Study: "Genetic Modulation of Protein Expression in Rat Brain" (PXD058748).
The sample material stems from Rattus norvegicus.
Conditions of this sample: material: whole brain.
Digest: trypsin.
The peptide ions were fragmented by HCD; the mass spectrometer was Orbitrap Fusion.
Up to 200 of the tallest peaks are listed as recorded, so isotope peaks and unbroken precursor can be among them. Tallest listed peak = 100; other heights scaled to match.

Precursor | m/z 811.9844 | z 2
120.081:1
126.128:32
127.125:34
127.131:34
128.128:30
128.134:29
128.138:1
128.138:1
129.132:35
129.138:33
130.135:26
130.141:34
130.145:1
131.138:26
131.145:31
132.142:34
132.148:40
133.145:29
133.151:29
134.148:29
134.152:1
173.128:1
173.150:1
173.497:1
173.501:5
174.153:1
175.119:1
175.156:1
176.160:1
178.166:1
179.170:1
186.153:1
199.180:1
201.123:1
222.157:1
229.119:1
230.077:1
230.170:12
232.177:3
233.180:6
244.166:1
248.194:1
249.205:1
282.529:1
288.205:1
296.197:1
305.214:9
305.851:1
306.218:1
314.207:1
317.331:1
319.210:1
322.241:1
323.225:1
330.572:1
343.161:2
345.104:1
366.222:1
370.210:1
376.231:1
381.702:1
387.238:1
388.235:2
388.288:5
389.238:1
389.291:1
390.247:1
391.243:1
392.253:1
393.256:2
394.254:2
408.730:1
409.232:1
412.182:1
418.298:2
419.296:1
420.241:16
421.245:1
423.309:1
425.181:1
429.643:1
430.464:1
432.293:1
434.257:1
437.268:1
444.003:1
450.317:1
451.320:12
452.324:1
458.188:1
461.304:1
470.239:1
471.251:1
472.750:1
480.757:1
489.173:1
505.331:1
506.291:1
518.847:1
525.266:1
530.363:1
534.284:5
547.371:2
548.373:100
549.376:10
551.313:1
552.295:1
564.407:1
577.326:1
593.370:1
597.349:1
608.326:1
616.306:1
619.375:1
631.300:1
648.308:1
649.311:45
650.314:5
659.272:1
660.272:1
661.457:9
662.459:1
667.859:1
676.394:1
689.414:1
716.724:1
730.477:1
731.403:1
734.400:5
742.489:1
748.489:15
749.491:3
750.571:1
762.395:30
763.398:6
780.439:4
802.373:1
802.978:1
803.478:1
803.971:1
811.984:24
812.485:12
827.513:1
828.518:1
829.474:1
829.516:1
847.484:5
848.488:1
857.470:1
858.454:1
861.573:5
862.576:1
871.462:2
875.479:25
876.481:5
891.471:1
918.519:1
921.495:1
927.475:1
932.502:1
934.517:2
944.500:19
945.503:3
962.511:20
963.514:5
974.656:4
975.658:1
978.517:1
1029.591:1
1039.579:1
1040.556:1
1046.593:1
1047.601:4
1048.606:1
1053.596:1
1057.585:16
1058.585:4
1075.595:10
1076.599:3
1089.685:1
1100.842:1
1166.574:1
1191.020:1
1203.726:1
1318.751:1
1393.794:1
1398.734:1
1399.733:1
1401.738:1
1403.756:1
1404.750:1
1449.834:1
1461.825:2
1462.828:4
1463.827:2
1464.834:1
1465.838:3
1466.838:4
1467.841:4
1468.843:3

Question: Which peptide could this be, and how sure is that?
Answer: [+304.2071]-DNDLISLPK[+304.2071]
Assignment confidence: firm, 99%

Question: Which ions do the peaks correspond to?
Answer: 451.320 = y1; 548.373 = y2; 661.457 = y3; 748.489 = y4; 861.573 = y5; 974.656 = y6; 1089.685 = y7; 1203.726 = y8; 420.241 = b1; 534.284 = b2; 649.311 = b3; 762.395 = b4; 875.479 = b5; 962.511 = b6; 1075.595 = b7; 530.363 = y2-H2O; 730.477 = y4-H2O; 631.300 = b3-H2O; 857.470 = b5-H2O; 858.454 = b5-NH3; 944.500 = b6-H2O; 1057.585 = b7-H2O; 506.291 = a2; 734.400 = a4; 847.484 = a5; 934.517 = a6; 1047.601 = a7; 802.978 = prec-H2O^2+; 811.984 = prec^2+; 173.128 = internal IS-CO; 201.123 = internal IS; 229.119 = internal DL; 230.077 = internal ND; 296.197 = internal LIS-H2O; 314.207 = internal LIS; 343.161 = internal NDL; 305.214 = intact tag; 126.128 = reporter; 127.125 = reporter; 127.131 = reporter; 128.128 = reporter; 128.134 = reporter; 128.138 = reporter; 128.138 = reporter; 129.132 = reporter; 129.138 = reporter; 130.135 = reporter; 130.141 = reporter; 130.145 = reporter; 131.138 = reporter; 131.145 = reporter; 132.142 = reporter; 132.148 = reporter; 133.145 = reporter; 133.151 = reporter; 134.148 = reporter; 134.152 = reporter; 306.218 = intact tag isotope; 421.245 = b1 isotope; 452.324 = y1 isotope; 549.376 = y2 isotope; 650.314 = b3 isotope; 662.459 = y3 isotope; 749.491 = y4 isotope; 763.398 = b4 isotope; 803.478 = prec-H2O^2+ isotope; 812.485 = prec^2+ isotope; 848.488 = a5 isotope; 862.576 = y5 isotope; 876.481 = b5 isotope; 945.503 = b6-H2O isotope; 963.514 = b6 isotope; 975.658 = y6 isotope; 1048.606 = a7 isotope; 1058.585 = b7-H2O isotope; 1076.599 = b7 isotope

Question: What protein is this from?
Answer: Ras suppressor protein 1 (Rsu1, A0A8I5ZQM5), residues 166 to 174 (not unique: other genes encoding it, 1).

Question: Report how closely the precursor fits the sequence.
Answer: Theoretical m/z 811.9841; mass error +0.4 ppm.

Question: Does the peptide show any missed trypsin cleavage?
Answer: None present.

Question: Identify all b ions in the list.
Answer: b1, b2, b3, b4, b5, b6 and b7.